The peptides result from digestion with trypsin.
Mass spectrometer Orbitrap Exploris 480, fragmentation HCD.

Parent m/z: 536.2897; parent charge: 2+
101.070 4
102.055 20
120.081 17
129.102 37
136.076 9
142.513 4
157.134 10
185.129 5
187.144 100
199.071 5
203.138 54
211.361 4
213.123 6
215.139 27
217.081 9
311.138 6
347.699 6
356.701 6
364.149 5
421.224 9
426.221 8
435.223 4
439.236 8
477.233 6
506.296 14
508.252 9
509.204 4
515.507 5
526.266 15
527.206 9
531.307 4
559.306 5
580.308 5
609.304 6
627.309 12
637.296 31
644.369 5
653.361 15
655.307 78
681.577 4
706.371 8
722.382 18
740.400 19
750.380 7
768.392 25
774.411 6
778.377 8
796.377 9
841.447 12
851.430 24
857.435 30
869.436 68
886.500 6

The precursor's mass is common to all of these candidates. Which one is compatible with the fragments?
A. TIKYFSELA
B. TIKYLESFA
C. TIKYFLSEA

Option: A; peptide: TIKYFSELA.

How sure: very high, 99%
Peak assignments: 187.144 (a2), 869.436 (b7), 203.138 (y2), 857.435 (y7), 215.139 (b2), 851.430 (b7-H2O), 102.055 (imm(E)), 740.400 (b6), 722.382 (b6-H2O), 120.081 (imm(F)), 526.266 (int KYFS), 653.361 (b5), 506.296 (b4), 841.447 (a7), 217.081 (int SE), 136.076 (imm(Y)), 439.236 (int KYF), 426.221 (b7-H2O 2+), 477.233 (int FSEL), 311.138 (int YF), 199.071 (int SE-H2O), 185.129 (y2-H2O), 364.149 (int FSE), 435.223 (b7 2+)